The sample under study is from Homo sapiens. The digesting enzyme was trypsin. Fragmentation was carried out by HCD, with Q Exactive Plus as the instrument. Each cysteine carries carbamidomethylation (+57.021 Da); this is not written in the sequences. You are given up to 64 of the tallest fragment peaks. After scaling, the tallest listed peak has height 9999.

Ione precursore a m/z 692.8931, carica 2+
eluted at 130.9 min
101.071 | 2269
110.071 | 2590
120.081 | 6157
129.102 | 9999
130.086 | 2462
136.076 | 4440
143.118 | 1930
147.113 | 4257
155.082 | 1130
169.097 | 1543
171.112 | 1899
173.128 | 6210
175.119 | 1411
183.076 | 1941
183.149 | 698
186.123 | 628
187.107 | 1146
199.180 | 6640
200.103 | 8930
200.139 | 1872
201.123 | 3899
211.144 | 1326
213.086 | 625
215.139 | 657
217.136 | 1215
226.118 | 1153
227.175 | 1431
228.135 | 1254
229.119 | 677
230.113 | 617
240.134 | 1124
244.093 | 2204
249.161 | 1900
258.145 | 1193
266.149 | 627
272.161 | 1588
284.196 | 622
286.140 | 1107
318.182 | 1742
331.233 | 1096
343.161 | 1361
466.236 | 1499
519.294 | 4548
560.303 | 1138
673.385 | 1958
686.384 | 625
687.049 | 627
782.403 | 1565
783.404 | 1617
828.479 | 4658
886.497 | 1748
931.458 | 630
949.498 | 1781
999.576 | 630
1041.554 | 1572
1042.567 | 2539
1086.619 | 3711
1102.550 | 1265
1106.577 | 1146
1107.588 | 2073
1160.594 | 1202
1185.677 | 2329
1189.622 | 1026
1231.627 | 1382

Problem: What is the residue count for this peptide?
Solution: The peptide has 13 residues.

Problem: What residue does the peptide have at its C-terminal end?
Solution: Lysine (K).

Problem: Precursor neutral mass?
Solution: The m/z less the proton mass (1.00728), all multiplied by 2, is 1383.772 Da.

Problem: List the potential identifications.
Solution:
1) AQVSLNVLNDLAK, 0.99

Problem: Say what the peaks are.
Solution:
147.113 y1
331.233 y3
560.303 y5
673.385 y6
886.497 y8
999.576 y9
1086.619 y10
1185.677 y11
200.103 b2
129.102 y1-H2O
130.086 y1-NH3
200.139 y2-H2O
201.123 y2-NH3
183.076 b2-NH3
343.161 internal-LND
101.071 Imm-Q

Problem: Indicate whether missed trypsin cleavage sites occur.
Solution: No missed cleavages.

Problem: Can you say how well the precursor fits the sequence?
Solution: Computed m/z 692.8934, giving -0.4 ppm error.

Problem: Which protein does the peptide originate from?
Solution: Utrophin (UTRN, P46939), residues 930 to 942.